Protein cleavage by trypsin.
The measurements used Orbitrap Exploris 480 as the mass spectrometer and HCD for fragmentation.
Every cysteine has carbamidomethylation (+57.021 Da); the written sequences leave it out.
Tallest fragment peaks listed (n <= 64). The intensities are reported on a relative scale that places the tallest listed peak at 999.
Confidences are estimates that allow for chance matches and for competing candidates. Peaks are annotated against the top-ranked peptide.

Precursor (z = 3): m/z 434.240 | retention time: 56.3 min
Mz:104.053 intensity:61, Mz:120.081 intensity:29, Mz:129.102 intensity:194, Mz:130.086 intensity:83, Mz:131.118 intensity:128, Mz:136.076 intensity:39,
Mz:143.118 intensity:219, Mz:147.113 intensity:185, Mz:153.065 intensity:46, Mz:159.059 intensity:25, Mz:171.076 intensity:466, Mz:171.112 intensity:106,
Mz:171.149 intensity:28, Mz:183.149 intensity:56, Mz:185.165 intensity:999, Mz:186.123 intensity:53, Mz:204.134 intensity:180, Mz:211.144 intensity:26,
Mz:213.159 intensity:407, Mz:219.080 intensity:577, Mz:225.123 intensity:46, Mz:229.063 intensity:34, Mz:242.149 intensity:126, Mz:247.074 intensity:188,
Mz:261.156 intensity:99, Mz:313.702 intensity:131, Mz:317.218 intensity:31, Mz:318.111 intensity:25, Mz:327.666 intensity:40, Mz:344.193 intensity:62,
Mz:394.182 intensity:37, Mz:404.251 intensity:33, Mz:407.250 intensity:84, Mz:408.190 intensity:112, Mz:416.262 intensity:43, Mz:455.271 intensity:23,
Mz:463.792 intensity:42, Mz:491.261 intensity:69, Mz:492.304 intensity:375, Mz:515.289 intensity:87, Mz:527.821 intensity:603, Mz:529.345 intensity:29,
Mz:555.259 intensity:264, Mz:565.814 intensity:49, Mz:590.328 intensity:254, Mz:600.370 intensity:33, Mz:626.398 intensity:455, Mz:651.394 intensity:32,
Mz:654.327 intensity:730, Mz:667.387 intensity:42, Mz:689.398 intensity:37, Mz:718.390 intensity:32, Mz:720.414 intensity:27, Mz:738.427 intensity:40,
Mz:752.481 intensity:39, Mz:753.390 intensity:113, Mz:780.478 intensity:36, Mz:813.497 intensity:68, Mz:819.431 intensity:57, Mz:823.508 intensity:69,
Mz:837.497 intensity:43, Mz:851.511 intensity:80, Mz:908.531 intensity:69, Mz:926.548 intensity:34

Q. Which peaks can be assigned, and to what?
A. 527.821 y11^2, 219.080 a2, 492.304 y10^2, 129.102 y1-H2O, 247.074 b2, 147.113 y1, 204.134 y2, 242.149 internal-AGI, 407.250 y8^2, 130.086 y1-NH3, 813.497 y8, 104.053 immonium M, 186.123 y2-H2O, 463.792 y9^2, 229.063 b2-H2O, 404.251 y4, 600.370 y6, 317.218 y3, 318.111 b3

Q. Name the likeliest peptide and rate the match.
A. DMAGIGRPVSLGK
Certainty: confident, 99%
Probable second peptide in the scan: LVVFM(ox)NK (2+, m/z 433.74): 213.159 b2, 261.156 y2, 408.190 y3, 555.259 y4, 654.327 y5, 753.390 y6